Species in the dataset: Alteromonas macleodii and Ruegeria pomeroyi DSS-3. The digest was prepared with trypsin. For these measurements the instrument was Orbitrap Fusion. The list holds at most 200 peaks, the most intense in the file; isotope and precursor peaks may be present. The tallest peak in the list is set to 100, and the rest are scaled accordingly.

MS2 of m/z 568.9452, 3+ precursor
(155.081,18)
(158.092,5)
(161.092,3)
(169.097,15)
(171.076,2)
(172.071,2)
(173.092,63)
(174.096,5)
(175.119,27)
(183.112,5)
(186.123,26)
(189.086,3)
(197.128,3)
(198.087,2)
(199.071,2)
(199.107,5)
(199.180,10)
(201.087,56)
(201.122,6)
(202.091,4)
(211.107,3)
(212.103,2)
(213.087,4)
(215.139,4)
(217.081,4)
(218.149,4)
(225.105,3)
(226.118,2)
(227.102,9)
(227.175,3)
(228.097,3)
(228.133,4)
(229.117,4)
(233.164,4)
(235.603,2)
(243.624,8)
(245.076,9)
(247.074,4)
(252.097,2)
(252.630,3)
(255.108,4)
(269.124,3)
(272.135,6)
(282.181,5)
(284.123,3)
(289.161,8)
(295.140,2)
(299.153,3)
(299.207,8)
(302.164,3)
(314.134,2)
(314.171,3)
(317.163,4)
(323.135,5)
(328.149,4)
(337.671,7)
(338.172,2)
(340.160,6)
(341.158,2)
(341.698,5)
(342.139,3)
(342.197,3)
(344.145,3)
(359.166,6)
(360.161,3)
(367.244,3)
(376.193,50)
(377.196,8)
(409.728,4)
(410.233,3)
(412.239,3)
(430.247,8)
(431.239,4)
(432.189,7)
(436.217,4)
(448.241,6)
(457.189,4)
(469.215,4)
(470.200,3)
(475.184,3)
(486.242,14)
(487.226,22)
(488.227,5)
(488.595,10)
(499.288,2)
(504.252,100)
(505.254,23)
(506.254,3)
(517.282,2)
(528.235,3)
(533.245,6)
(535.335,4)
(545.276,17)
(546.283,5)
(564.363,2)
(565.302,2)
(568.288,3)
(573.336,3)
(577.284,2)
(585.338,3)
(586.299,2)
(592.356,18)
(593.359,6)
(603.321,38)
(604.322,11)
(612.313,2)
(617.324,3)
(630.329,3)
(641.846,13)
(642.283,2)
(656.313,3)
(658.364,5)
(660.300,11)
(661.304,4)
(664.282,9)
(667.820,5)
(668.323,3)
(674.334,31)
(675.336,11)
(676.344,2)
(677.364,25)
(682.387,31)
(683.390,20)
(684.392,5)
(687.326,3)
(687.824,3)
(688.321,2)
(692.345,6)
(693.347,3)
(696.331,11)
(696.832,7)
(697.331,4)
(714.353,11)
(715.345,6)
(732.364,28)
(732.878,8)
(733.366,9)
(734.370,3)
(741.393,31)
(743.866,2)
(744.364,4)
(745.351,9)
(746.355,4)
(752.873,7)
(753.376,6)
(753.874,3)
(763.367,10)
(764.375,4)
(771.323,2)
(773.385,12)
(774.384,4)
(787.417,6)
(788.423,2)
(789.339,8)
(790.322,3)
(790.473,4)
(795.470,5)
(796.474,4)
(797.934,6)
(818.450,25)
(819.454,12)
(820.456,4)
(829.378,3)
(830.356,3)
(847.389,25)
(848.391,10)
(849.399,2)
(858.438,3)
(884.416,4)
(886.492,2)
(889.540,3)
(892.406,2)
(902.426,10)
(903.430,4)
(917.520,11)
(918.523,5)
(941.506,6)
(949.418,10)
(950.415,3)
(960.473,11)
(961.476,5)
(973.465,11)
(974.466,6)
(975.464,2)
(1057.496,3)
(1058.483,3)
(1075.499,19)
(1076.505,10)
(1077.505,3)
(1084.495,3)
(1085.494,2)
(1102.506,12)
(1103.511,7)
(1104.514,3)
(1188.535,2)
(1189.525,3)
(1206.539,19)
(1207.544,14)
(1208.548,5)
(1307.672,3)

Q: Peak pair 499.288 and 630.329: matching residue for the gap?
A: Gap 131.041: methionine (M), residue mass 131.040.

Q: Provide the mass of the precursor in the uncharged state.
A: 1703.814 Da, which is the difference m/z − 1.00728 multiplied by 3.

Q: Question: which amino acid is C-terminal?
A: R, arginine.

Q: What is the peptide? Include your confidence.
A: AEIGKMDLDEVQSNR
How sure: 0.99

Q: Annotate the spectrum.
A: 158.092 = y1-NH3; 173.092 = a2; 174.096 = a2+i; 175.119 = y1; 186.123 = int(GK); 201.087 = b2; 201.122 = int(DL-CO); 202.091 = b2+i; 217.081 = int(DE-CO); 228.133 = int(VQ); 229.117 = int(DL); 243.624 = y4-H2O²⁺; 245.076 = int(DE); 247.074 = int(MD); 252.630 = y4²⁺; 272.135 = y2-NH3; 289.161 = y2; 299.207 = int(IGK); 302.164 = y5²⁺; 314.171 = b3; 317.163 = int(GKM); 344.145 = int(DLD); 359.166 = y3-NH3; 360.161 = int(MDL); 376.193 = y3; 377.196 = y3+i; 430.247 = int(IGKM); 432.189 = int(GKMD); 475.184 = int(MDLD); 486.242 = y4-H2O; 487.226 = y4-NH3; 488.227 = y4-NH3+i; 499.288 = b5; 504.252 = y4; 505.254 = y4+i; 506.254 = y4+2i; 586.299 = y5-NH3; 603.321 = y5; 604.322 = y5+i; 612.313 = b6-H2O; 630.329 = b6; 656.313 = b12-H2O²⁺; 667.820 = y11²⁺; 668.323 = y11²⁺+i; 687.326 = y12-H2O²⁺; 687.824 = y12-NH3²⁺; 688.321 = y12-NH3²⁺+i; 696.331 = y12²⁺; 696.832 = y12²⁺+i; 697.331 = y12²⁺+2i; 714.353 = y6-H2O; 732.364 = y6; 733.366 = y6+i; 734.370 = y6+2i; 743.866 = y13-H2O²⁺; 744.364 = y13-NH3²⁺; 745.351 = b7; 746.355 = b7+i; 752.873 = y13²⁺; 753.376 = y13²⁺+i; 753.874 = y13²⁺+2i; 829.378 = y7-H2O; 830.356 = y7-NH3; 847.389 = y7; 848.391 = y7+i; 849.399 = y7+2i; 858.438 = b8; 960.473 = y8; 961.476 = y8+i; 973.465 = b9; 974.466 = b9+i; 975.464 = b9+2i; 1057.496 = y9-H2O; 1075.499 = y9; 1076.505 = y9+i; 1077.505 = y9+2i; 1084.495 = b10-H2O; 1085.494 = b10-H2O+i; 1102.506 = b10; 1103.511 = b10+i; 1104.514 = b10+2i; 1188.535 = y10-H2O; 1206.539 = y10; 1207.544 = y10+i; 1208.548 = y10+2i
Probably co-isolated: RPLPAGPEVLPETEAK (3+), giving 218.149 = y2; 367.244 = b3; 448.241 = y4; 535.335 = b5; 577.284 = y5; 592.356 = b6; 674.334 = y6; 787.417 = y7; 818.450 = b8; 886.492 = y8; 917.520 = b9